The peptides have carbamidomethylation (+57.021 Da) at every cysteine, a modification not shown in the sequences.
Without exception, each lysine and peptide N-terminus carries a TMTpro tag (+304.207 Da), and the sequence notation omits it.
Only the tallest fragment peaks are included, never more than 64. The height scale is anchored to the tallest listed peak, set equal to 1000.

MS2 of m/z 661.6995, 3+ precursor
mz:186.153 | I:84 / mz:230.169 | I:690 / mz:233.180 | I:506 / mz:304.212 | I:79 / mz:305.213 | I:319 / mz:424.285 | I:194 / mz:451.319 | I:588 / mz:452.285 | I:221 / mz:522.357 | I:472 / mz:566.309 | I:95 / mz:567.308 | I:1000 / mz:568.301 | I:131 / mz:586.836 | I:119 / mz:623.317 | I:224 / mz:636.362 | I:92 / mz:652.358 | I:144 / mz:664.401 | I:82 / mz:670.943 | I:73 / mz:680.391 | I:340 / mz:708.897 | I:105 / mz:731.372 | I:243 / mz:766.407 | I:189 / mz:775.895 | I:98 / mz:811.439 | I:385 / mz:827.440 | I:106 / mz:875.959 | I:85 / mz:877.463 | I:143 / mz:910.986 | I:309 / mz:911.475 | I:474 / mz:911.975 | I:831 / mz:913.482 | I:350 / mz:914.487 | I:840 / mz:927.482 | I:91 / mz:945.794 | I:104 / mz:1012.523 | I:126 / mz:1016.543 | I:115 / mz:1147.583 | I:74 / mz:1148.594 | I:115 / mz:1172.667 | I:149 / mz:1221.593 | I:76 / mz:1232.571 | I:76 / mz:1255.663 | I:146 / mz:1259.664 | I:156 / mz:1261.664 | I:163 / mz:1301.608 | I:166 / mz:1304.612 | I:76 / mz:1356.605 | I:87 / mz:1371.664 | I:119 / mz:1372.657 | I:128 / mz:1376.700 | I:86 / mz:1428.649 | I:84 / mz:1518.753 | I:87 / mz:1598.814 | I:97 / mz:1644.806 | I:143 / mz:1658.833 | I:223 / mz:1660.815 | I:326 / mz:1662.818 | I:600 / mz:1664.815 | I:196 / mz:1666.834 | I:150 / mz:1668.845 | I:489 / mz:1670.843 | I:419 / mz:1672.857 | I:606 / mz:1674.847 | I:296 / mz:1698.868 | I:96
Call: no confident match
Observed mass: 1982.077 Da

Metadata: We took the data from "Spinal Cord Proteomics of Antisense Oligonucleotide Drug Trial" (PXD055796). The material is from Homo sapiens. Experimental condition: run type: fraction series; material: spinal cord tissue; extract: high-pH reversed-phase peptide fraction; fraction: 54. The enzyme used for digestion was trypsin. Setup: Orbitrap Astral, HCD.